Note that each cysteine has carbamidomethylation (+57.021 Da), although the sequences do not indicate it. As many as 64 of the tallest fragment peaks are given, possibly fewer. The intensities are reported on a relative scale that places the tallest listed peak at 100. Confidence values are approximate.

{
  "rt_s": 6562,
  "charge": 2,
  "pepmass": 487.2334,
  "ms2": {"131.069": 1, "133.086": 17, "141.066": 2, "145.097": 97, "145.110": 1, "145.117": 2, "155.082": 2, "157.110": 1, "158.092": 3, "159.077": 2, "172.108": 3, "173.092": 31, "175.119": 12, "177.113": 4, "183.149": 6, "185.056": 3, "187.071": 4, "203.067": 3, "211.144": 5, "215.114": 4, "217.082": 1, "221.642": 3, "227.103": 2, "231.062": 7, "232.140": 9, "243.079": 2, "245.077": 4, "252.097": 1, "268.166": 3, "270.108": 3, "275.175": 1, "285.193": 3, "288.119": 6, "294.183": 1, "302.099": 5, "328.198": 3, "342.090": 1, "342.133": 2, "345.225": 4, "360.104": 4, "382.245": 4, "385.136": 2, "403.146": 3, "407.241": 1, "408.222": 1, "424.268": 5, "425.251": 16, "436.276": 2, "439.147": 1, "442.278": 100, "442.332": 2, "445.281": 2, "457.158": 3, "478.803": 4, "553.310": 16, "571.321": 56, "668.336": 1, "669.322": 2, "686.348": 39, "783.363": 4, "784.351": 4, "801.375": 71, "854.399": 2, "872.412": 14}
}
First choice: TADDEPLGR
How sure: 0.99
Chemical formula: C39H64N12O17
Theoretical neutral mass: 972.4512 Da
Error: +1.0 ppm
Cleavages seen: 8 of 8
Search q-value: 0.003
Protein: Peptidyl-prolyl cis-trans isomerase A (Ppia, P17742)
Location: 11-19
Species: Mus musculus
Termini: one end was not made by the enzyme
Stretches of unproven order: none
Peak identities: [(175.119, "y1 +R"), (232.140, "y2 +G"), (345.225, "y3 +L"), (442.278, "y4 +P"), (221.642, "y4^2+"), (571.321, "y5 +E"), (686.348, "y6 +D"), (801.375, "y7 +D"), (872.412, "y8 +A"), (173.092, "b2 +TA"), (288.119, "b3 +D"), (403.146, "b4 +D"), (157.110, "y1-H2O"), (158.092, "y1-NH3"), (215.114, "y2-NH3"), (328.198, "y3-NH3"), (424.268, "y4-H2O"), (425.251, "y4-NH3"), (553.310, "y5-H2O"), (668.336, "y6-H2O"), (669.322, "y6-NH3"), (783.363, "y7-H2O"), (784.351, "y7-NH3"), (854.399, "y8-H2O"), (155.082, "b2-H2O"), (270.108, "b3-H2O"), (385.136, "b4-H2O"), (145.097, "a2"), (159.077, "AD-CO internal"), (183.149, "PL-CO internal"), (187.071, "AD internal"), (203.067, "DD-CO internal"), (211.144, "PL internal"), (217.082, "DE-CO internal"), (227.103, "EP internal"), (231.062, "DD internal"), (245.077, "DE internal"), (268.166, "PLG internal"), (302.099, "ADD internal"), (360.104, "DDE internal"), (457.158, "DDEP internal")]

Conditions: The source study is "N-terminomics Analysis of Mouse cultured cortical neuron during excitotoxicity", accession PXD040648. Species: Mus musculus. The sample: strain: C57BL/6; material: primary cortical neurons (embryonic, 7 days in vitro); medium: neurobasal medium with B27; extract: N-terminal peptide enrichment (TAILS); fraction: fraction 1. Proteolysis was carried out with trypsin. Spectra were acquired by HCD fragmentation; the instrument was LTQ Orbitrap.